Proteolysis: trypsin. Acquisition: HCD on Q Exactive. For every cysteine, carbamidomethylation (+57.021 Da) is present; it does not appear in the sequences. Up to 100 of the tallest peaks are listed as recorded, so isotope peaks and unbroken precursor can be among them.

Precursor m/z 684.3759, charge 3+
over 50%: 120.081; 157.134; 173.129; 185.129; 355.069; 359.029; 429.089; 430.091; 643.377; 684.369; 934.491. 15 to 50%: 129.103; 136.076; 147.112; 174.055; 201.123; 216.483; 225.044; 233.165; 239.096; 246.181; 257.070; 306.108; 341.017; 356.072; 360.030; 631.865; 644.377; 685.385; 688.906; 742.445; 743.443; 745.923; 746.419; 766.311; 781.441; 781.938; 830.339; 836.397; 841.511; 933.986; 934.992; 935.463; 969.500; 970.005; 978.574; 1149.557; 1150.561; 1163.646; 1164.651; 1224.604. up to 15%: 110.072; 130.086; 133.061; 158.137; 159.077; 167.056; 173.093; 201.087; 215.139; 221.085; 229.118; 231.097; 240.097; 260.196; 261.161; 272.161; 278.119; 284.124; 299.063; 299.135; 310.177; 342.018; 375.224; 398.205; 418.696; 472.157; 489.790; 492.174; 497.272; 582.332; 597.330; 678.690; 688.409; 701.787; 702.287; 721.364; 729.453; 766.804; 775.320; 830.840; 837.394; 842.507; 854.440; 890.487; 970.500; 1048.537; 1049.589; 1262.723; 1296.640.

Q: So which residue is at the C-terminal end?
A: It is lysine (K).

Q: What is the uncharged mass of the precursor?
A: Take the m/z, subtract 1.00728, multiply what remains by 3, and you get 2050.106 Da.

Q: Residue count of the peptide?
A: Number of residues: 20.

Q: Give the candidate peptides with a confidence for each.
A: IASW[Dioxidation]ADLVNAHVVPGSGVVK (90%)

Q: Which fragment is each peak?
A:
Imm-H	110.072
y1-H2O+	129.103
y1-NH3+	130.086
y1+	147.112
a2+	157.134
a2+ 13C	158.137
y3++	173.129
b2+	185.129
y2+	246.181
b3+	272.161
int PGSG	299.135
int PGSGV	398.205
y10++	489.790
int SW[Dioxidation]AD	492.174
int PGSGVV	497.272
y12++	582.332
y13++	631.865
y7+	643.377
y7+ 13C	644.377
prec-NH3+++	678.690
prec+++	684.369
y14++	688.409
y14++ 13C	688.906
y8+	742.445
y8+ 13C	743.443
y15++	745.923
y15++ 13C	746.419
y16++	781.441
y16++ 13C	781.938
y9+	841.511
y9+ 13C	842.507
y17++	890.487
y18++	933.986
y18++ 13C	934.491
y18++ 13C2	934.992
y19++	969.500
y10+	978.574
y12+	1163.646
y12+ 13C	1164.651
y13+	1262.723

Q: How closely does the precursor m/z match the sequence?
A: The deviation from the calculated m/z of 684.3689 is +10.3 ppm.

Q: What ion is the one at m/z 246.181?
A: The ion observed at m/z 246.181 is y2+. It represents the last 2 residues (VK), charge 1+.

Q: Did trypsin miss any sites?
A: None.

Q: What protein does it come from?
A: Uridine 5'-monophosphate synthase (UMPS, P11172), residues 333 to 352.